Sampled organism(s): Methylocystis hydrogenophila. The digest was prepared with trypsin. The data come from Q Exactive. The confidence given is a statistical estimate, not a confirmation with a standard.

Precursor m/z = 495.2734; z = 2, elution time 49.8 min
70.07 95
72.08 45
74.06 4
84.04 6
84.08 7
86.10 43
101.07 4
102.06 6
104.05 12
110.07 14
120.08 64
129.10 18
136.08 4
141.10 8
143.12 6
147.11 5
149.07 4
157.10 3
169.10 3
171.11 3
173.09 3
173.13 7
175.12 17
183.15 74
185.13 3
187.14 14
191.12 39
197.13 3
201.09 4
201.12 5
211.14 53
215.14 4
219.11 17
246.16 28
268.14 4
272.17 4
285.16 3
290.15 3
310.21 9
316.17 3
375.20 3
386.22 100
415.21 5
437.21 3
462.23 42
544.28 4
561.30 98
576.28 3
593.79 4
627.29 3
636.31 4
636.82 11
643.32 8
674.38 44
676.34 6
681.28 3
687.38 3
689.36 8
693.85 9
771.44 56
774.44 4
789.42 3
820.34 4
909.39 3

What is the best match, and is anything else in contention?
FAPLVSEAR
Confidence: 99%

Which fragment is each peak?
175.12,y1 +R
246.16,y2 +A
375.20,y3 +E
462.23,y4 +S
561.30,y5 +V
674.38,y6 +L
771.44,y7 +P
386.22,y7²⁺
219.11,b2 +FA
316.17,b3 +P
544.28,y5-NH3
191.12,a2
141.10,internal-AP-CO
169.10,internal-AP
173.09,internal-EA-CO
183.15,internal-PL-CO
201.09,internal-EA
211.14,internal-PL
310.21,internal-PLV
70.07,immonium P
72.08,immonium V
84.04,immonium E-H2O
86.10,immonium L/I
102.06,immonium E
120.08,immonium F

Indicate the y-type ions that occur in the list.
y1, y2, y3, y4, y5, y6 and y7.

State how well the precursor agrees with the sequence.
From the calculated m/z, 495.2744, an error of -2.0 ppm follows.

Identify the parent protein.
SDR family NAD(P)-dependent oxidoreductase (F7D13_12040, A0ABX6EIU5, Methylocystis rosea), residues 2013 to 2021.